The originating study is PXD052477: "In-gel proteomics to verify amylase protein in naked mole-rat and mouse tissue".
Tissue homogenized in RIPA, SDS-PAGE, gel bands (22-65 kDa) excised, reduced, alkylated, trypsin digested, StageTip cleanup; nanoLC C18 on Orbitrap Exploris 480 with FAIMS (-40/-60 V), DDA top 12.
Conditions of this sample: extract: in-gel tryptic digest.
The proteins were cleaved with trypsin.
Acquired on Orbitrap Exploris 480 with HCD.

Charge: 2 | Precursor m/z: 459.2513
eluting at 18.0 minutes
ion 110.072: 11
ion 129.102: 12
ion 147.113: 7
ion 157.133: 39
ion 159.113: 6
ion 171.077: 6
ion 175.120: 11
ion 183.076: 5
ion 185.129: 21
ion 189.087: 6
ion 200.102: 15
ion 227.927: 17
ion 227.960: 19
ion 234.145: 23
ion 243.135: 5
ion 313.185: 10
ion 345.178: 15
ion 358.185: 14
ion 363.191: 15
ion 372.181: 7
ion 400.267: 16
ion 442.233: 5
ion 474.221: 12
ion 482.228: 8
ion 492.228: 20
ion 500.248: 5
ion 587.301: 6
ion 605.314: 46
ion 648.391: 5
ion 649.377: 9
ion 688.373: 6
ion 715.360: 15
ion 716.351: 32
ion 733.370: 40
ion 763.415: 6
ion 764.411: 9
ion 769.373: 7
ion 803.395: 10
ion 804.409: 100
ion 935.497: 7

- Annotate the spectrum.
  129.102 = y1-18; 147.113 = y1; 157.133 = a2; 185.129 = b2; 200.102 = AQ internal; 234.145 = y2; 243.135 = LE internal; 313.185 = b3; 345.178 = y3-18; 358.185 = y6-18^2; 363.191 = y3; 474.221 = y4-18; 492.228 = y4; 587.301 = y5-18; 605.314 = y5; 715.360 = y6-18; 716.351 = y6-17; 733.370 = y6; 804.409 = y7

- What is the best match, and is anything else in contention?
  IAQLEESK (confident)

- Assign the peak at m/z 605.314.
  The signal at m/z 605.314 is annotated y5: the last 5 residues (LEESK), charge 1+.

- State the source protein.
  ATP synthase subunit b (Atp5f1, A0AAX6THN7, Heterocephalus glaber), residues 144 to 151 (not unique: other genes encoding it, 1).

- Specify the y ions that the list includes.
  y1, y2, y3, y4, y5, y6 and y7.